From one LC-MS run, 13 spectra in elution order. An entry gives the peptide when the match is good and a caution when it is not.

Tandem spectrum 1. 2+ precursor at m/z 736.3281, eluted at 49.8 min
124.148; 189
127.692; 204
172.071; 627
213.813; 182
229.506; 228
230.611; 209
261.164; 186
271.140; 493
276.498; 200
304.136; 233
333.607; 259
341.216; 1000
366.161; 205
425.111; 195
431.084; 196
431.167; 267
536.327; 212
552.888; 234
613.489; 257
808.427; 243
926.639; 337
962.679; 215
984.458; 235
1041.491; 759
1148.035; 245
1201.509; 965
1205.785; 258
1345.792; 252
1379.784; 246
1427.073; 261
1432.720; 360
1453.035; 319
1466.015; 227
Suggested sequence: GNVC(+57.02)GDAK(+100.02)NDPPK
Assignment confidence: high, 90%
Alternative assignments: none
Labelled peaks:
b(2)	172.07
b(3)	271.14
y(3)	341.22
b(4)	431.17
y(8)	984.46
y(10)	1201.51

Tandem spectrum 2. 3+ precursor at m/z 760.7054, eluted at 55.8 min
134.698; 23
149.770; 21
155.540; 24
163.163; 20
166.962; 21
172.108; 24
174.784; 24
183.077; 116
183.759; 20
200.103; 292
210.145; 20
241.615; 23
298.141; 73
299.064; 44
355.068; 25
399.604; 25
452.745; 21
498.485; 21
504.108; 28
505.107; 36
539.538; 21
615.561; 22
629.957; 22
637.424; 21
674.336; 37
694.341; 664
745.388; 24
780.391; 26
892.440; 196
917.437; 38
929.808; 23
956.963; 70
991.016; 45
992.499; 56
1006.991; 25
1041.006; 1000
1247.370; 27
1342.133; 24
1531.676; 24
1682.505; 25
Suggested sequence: AQPAEPQAEKK(+100.02)QEAPAEETK
Assignment confidence: very low, 35%
Alternative assignments: AQPAEPQAEK(+100.02)KQEAPAEETK (very low, 35%); AQPAEPQAEKKQEAPAEETK(+100.02) (very low, 15%)
Localization is not certain.
Labelled peaks under the best match:
a(2)	172.11
b(2)-NH3	183.08
b(2)	200.10
internal PAE	298.14
y(6)	674.34
y(18)(3+)	694.34
y(15)(2+)	892.44
y(16)(2+)	956.96
y(18)(2+)	1041.01

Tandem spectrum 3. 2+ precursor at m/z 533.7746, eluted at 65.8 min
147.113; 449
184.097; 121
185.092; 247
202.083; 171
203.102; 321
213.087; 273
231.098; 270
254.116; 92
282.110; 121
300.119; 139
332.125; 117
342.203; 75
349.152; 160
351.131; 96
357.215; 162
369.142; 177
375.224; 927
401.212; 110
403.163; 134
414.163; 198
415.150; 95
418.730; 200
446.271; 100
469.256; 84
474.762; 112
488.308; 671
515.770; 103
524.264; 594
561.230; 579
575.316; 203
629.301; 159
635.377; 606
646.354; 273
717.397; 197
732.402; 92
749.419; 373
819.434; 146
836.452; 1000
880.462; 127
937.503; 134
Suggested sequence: ETSNFIK(+100.02)K
Assignment confidence: high, 95%
Alternative assignments: none
Labelled peaks:
y(1)	147.11
internal SN	202.08
a(2)	203.10
b(2)-H2O	213.09
b(2)	231.10
b(3)-H2O	300.12
internal IK(+100.02)	342.20
internal SNF	349.15
y(2)-H2O	357.22
y(2)	375.22
b(4)-H2O	414.16
b(4)-NH3	415.15
y(6)(2+)	418.73
y(7)(2+)	469.26
y(3)	488.31
b(5)-H2O	561.23
y(4)	635.38
y(5)	749.42
y(6)-NH3	819.43
y(6)	836.45
y(7)	937.50

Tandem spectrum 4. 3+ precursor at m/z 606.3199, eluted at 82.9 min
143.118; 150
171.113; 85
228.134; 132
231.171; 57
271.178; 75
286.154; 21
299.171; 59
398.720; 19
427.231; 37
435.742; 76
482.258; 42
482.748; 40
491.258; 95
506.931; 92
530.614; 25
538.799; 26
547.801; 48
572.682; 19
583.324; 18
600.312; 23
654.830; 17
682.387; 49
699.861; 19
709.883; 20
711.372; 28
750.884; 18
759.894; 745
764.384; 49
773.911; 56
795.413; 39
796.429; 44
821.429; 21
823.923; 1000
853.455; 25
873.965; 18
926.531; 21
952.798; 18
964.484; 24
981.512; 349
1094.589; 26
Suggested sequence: AVGAPIERPKSFSTEK(+100.02)
Assignment confidence: moderate, 70%
Alternative assignments: AVGAPIERPK(+100.02)SFSTEK (very low, 20%)
Localization is not certain.
Labelled peaks under the best match:
a(2)	143.12
b(2)	171.11
b(3)	228.13
a(4)	271.18
b(4)	299.17
y(13)(3+)	530.61
precursor-H2O(3+)	600.31
y(10)(2+)	654.83
y(11)(2+)	711.37
y(12)-H2O(2+)	750.88
y(12)(2+)	759.89
y(13)(2+)	795.41
y(14)(2+)	823.92

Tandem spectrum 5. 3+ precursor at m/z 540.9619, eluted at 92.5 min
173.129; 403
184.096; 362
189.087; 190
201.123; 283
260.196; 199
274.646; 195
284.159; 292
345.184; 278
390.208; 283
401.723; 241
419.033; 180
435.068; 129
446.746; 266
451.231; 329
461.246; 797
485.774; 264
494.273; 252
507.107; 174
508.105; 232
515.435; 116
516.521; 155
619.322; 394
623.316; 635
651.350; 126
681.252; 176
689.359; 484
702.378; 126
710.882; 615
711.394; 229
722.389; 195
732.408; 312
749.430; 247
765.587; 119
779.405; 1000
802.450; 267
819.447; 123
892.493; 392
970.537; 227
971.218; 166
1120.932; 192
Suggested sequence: SLPQGPAPAIK(+100.02)ANTR
Assignment confidence: high, 90%
Alternative assignments: none
Labelled peaks:
a(2)	173.13
b(2)	201.12
y(5)(2+)	345.18
y(3)	390.21
y(6)(2+)	401.72
internal PQGPA	451.23
y(4)	461.25
y(8)(2+)	485.77
b(7)	651.35
y(5)	689.36
y(13)-NH3(2+)	702.38
y(13)(2+)	710.88
y(6)	802.45
b(9)	819.45
y(8)	970.54

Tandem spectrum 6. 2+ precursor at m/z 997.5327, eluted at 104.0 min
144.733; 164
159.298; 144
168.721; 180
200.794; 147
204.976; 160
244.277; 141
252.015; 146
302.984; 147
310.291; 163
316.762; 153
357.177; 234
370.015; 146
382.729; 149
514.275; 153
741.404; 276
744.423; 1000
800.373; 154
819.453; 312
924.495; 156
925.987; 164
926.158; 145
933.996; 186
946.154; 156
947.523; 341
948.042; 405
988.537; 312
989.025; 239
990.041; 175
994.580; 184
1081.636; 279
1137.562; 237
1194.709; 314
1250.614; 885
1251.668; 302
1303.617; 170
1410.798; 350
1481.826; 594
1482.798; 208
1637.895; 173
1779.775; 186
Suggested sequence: GAK(+100.02)GVATDLSHIPTNSVVK
Assignment confidence: high, 90%
Alternative assignments: none
Labelled peaks:
b(3)	357.18
y(14)(2+)	741.40
y(7)	744.42
b(8)	800.37
y(16)(2+)	819.45
b(18)(2+)	924.50
precursor-H2O(2+)	988.54
precursor-NH3(2+)	989.03
y(9)	994.58
b(11)	1137.56
b(12)	1250.61
y(16)	1637.90

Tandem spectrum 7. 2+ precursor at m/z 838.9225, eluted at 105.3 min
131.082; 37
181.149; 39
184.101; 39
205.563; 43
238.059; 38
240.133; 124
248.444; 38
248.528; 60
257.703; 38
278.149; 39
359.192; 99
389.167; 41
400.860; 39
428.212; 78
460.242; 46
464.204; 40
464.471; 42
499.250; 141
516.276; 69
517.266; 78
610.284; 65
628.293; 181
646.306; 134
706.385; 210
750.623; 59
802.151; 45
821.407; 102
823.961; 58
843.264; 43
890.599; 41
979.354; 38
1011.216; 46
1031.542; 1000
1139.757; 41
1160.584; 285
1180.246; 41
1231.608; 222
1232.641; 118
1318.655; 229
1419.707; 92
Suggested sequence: GTVTSAEPLDPK(+100.02)SFK
Assignment confidence: moderate, 75%
Alternative assignments: GTVTSAEPLDPKSFK(+100.02) (very low, 25%)
Localization is not certain.
Labelled peaks under the best match:
a(2)	131.08
b(3)-H2O	240.13
b(4)	359.19
internal TSAE	389.17
b(5)-H2O	428.21
b(6)-H2O	499.25
y(8)(2+)	516.28
b(6)	517.27
b(7)-H2O	628.29
b(7)	646.31
y(5)	706.39
y(6)	821.41
y(8)	1031.54
y(9)	1160.58
y(10)	1231.61
y(11)	1318.66
y(12)	1419.71

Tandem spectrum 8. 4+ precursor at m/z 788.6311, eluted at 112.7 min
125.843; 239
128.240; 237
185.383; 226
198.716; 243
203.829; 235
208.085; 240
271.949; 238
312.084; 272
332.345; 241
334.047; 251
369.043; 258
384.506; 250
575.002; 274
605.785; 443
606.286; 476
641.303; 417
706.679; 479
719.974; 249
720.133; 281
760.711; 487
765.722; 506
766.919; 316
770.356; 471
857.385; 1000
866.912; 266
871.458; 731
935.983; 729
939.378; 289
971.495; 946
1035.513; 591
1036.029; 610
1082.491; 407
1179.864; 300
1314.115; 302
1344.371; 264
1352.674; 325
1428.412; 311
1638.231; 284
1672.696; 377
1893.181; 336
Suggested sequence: SGVHM(+15.99)IESPQQAEDVAKEM(+15.99)LNHNLITK(+100.02)
Assignment confidence: moderate, 75%
Alternative assignments: SGVHM(+15.99)IESPQQAEDVAK(+100.02)EM(+15.99)LNHNLITK (very low, 15%)
Localization is not certain.
Labelled peaks under the best match:
b(11)(2+)	605.79
b(11)(2+) M+1	606.29
b(6)	641.30
y(19)(3+)	765.72
b(7)	770.36
b(8)	857.39
y(14)(2+)	871.46
y(15)(2+)	935.98
y(16)(2+)	971.50
y(17)(2+)	1035.51
b(10)	1082.49

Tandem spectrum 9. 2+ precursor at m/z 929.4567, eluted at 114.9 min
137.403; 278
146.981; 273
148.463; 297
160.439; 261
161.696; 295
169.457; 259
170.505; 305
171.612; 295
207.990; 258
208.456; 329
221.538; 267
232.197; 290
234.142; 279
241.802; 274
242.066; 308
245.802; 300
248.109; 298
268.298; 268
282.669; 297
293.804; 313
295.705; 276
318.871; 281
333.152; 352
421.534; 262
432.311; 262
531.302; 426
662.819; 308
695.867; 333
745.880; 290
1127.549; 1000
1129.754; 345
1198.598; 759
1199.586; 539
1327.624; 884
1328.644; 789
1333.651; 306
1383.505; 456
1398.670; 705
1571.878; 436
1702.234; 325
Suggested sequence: AAFGLAEAGYKTAC(+57.02)ISK(+100.02)
Assignment confidence: low, 40%
Alternative assignments: AAFGLAEAGYK(+100.02)TAC(+57.02)ISK (very low, 35%); AAFGLAEAGYK(+100.02)TAC(+57.02)LSK (very low, 15%)
Labelled peaks under the best match:
b(6)	531.30
y(9)	1127.55
y(10)	1198.60
y(11)	1327.62
y(12)	1398.67

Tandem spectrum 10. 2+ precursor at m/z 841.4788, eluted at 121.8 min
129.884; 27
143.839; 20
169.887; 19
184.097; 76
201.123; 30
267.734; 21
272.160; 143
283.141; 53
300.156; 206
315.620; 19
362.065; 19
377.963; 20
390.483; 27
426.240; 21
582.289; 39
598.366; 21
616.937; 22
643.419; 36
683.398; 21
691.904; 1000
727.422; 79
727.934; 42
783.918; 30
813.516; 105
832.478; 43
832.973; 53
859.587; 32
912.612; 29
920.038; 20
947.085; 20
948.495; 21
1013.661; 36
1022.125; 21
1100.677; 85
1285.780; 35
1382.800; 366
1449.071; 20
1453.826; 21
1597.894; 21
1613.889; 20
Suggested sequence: K(+100.02)APGQSTVGLLAQLAK
Assignment confidence: high, 90%
Alternative assignments: none
Labelled peaks:
a(1)	201.12
a(2)	272.16
internal PGQ	283.14
b(2)	300.16
b(5)	582.29
y(6)	643.42
y(14)(2+)	691.90
y(15)(2+)	727.42
y(8)	813.52
precursor-H2O(2+)	832.48
precursor-NH3(2+)	832.97
y(11)	1100.68
y(14)	1382.80
y(15)	1453.83

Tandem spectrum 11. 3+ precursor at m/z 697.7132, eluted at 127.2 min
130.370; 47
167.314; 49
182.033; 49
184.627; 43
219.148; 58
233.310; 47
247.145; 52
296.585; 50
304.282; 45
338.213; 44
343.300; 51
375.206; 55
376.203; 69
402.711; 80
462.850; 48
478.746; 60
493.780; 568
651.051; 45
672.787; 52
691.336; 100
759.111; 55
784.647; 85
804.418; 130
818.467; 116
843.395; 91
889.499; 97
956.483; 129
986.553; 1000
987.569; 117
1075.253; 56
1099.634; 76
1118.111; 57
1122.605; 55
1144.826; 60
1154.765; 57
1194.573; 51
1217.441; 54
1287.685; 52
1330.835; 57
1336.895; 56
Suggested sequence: FVDESLLSTLPAGKSLVSK(+100.02)
Assignment confidence: moderate, 70%
Alternative assignments: FVDESLLSTLPAGK(+100.02)SLVSK (very low, 20%)
Localization is not certain.
Labelled peaks under the best match:
a(2)	219.15
b(2)	247.15
y(9)(2+)	493.78
b(6)	691.34
b(7)	804.42
y(7)	818.47
y(8)	889.50
y(9)	986.55
y(10)	1099.63

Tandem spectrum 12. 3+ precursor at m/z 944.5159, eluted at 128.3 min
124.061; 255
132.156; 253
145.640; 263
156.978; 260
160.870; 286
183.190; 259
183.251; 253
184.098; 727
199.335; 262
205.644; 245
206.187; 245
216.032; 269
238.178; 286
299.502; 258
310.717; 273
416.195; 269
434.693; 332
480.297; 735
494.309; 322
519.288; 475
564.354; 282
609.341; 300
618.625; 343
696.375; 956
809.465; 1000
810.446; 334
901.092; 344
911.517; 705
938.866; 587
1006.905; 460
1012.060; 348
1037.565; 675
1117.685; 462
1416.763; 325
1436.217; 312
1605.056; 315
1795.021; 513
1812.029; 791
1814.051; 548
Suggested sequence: (-17.03)-QLLRPGVTLGVGSSFDALK(+100.02)LSEPVHK
Assignment confidence: high, 90%
Alternative assignments: none
Labelled peaks:
y(4)	480.30
b(4)	494.31
y(8)(2+)	519.29
y(5)	609.34
y(6)	696.38
y(7)	809.47
precursor-NH3(3+)	938.87
b(19)(2+)	1012.06
y(8)	1037.57
b(11)	1117.69
b(18)	1795.02

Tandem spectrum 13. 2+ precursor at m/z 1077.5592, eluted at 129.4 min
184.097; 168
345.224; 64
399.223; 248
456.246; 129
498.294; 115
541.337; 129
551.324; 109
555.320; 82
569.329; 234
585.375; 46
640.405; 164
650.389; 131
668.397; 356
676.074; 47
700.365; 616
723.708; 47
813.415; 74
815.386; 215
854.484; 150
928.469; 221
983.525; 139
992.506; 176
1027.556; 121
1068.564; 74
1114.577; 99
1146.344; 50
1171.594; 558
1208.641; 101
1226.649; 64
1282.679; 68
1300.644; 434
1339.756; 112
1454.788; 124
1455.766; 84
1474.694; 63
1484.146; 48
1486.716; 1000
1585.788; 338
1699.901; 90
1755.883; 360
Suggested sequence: GIK(+100.02)GLVWEGSVLDPEEGIR
Assignment confidence: very high, 99%
Alternative assignments: none
Labelled peaks:
y(3)	345.22
b(3)	399.22
b(4)	456.25
internal K(+100.02)GLV	498.29
a(5)	541.34
b(5)-H2O	551.32
b(5)	569.33
a(6)	640.41
b(6)-H2O	650.39
b(6)	668.40
y(6)	700.37
y(7)	815.39
b(7)	854.48
y(8)	928.47
b(8)	983.53
y(17)(2+)	992.51
y(9)	1027.56
precursor-H2O(2+)	1068.56
y(10)	1114.58
y(11)	1171.59
b(11)-H2O	1208.64
b(11)	1226.65
y(12)	1300.64
y(13)	1486.72
y(14)	1585.79
y(16)	1755.88

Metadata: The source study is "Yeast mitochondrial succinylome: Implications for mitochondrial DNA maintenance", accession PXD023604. The sample is from Saccharomyces cerevisiae. Sample details: material: mitochondria (mitoplasts); genotype: wild type; extract: anti-succinyllysine enrichment. Cleavage enzyme: trypsin. Fragment spectra were generated by HCD and measured on LTQ Orbitrap Elite.